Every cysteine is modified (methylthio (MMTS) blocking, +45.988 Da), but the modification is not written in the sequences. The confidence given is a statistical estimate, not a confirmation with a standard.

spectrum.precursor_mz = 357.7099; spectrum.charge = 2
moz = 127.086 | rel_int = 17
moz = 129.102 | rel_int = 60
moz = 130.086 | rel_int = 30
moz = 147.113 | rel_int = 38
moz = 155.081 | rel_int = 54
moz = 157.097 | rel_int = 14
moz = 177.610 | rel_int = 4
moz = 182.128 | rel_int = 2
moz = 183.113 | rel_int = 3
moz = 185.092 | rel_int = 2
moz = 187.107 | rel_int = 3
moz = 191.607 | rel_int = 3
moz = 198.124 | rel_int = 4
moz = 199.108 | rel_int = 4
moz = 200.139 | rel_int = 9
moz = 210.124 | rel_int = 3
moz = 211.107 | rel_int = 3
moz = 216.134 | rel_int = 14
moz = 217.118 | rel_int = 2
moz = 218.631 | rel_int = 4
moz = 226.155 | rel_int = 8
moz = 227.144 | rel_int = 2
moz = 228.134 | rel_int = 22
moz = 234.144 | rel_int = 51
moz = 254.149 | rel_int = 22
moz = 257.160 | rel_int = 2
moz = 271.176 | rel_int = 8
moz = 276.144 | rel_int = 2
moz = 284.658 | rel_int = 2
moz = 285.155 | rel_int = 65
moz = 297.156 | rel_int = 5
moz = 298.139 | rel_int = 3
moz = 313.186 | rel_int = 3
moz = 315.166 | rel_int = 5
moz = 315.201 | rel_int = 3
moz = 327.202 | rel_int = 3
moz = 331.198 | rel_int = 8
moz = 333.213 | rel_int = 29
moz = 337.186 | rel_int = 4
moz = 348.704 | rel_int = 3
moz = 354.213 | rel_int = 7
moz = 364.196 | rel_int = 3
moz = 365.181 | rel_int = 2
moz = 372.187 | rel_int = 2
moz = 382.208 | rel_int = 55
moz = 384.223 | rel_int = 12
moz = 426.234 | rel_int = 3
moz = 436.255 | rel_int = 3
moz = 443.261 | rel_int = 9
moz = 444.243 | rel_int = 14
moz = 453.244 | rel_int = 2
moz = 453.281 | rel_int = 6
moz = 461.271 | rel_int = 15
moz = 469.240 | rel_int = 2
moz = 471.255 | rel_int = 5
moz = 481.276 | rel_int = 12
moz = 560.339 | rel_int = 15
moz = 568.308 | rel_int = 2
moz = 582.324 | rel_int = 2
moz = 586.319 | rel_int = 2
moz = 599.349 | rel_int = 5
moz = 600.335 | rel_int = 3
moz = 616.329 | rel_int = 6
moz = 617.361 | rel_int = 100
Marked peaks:
* 147.113 = y(1)+
* 234.144 = y(2)+
* 333.213 = y(3)+
* 461.271 = y(4)+
* 560.339 = y(5)+
* 617.361 = y(6)+
* 155.081 = b(2)+
* 254.149 = b(3)+
* 382.208 = b(4)+
* 481.276 = b(5)+
* 568.308 = b(6)+
* 129.102 = y(1)-H2O+
* 130.086 = y(1)-NH3+
* 216.134 = y(2)-H2O+
* 217.118 = y(2)-NH3+
* 315.201 = y(3)-H2O+
* 443.261 = y(4)-H2O+
* 444.243 = y(4)-NH3+
* 599.349 = y(6)-H2O+
* 600.335 = y(6)-NH3+
* 364.196 = b(4)-H2O+
* 365.181 = b(4)-NH3+
* 127.086 = a(2)+
* 226.155 = a(3)+
* 354.213 = a(4)+
* 453.281 = a(5)+
* 348.704 = prec-H2O++
* 157.097 = int GV
* 187.107 = int VS
* 200.139 = int VQ-CO
* 228.134 = int VQ
* 285.155 = int GVQ
* 297.156 = int QVS-H2O
* 315.166 = int QVS
* 327.202 = int VQV
* 384.223 = int GVQV
Top candidate: PGVQVSK
Chance of being right: 99%
Also possible: none found
Molecular formula: C31H55N9O10; Calculated mass: 713.4072 Da; Matched intensity: 89%; Cleavages seen: 6 of 6; Protein match: Uncharacterized protein (AXG93_3052s1140, A0A176WJ33); Protein's organism: Marchantia polymorpha; Measured neutral mass: 713.405 Da; Residues whose order the peaks leave open: none

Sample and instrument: The analysed material came from Marchantia polymorpha. The sample was digested using trypsin. Mass spectrometer: Orbitrap Exploris 480. Fragmentation method: HCD.